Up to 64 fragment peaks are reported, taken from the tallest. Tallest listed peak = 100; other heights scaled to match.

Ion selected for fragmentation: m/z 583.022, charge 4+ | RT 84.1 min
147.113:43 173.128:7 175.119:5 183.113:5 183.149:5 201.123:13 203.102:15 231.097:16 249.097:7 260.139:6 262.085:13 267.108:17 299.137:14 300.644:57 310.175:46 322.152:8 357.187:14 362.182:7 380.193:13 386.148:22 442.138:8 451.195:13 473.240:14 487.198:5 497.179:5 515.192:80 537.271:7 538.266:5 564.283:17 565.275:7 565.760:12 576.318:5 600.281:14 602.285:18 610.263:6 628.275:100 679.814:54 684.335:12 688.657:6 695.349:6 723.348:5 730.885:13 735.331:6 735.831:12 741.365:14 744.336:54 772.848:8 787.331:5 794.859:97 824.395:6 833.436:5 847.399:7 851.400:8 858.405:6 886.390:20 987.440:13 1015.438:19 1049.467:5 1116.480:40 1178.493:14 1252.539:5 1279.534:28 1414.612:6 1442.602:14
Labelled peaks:
147.113 → y(1)
203.102 → int TE-CO
231.097 → int TE
249.097 → b(4)-H2O²⁺
267.108 → int HE
310.175 → y(2)
322.152 → b(3)-CH4SO
362.182 → b(6)-H2O²⁺
380.193 → int HEI
386.148 → b(3)
451.195 → b(4)-CH4SO
473.240 → y(3)
487.198 → a(4)
497.179 → b(4)-H2O
515.192 → b(4)
565.760 → y(8)²⁺
600.281 → b(10)²⁺
602.285 → y(4)
610.263 → b(5)-H2O
628.275 → b(5)
679.814 → y(10)²⁺
723.348 → b(6)-H2O
735.331 → y(11)-H2O²⁺
735.831 → y(11)-NH3²⁺
741.365 → b(6)
744.336 → y(11)²⁺
794.859 → y(12)²⁺
824.395 → b(7)-H2O
851.400 → y(13)²⁺
Matches:
1. TM[Oxidation]HEIITEVERNEEEYYK: 99%
Mods: oxidation on M2; Elemental formula: C100H153N25O37S; Intensity explained: 63%; Bond coverage: 11 of 17; Neutral mass: 2328.059 Da; Residues whose order the peaks leave open: T1-H3, V9-E10, R11-E14

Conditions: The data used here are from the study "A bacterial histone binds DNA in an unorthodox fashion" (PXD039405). The study tests whether the histone-fold protein Bd0055 is an abundant chromatin component in the predatory bacterium Bdellovibrio bacteriovorus. Label-free proteomics was done on whole cell extracts of attack-phase cells and on sucrose-gradient fractions (soluble top fraction versus nucleoid fraction) to measure protein abundance and nucleoid enrichment. This deposit holds whole cell extract runs and top-fraction runs, each in duplicate. The sample: organism: Bdellovibrio bacteriovorus; material: cells; extract: whole cell extract; method: Q Exactive, HCD, 120 min gradient. The peptides result from digestion with trypsin. Fragmentation was done with HCD.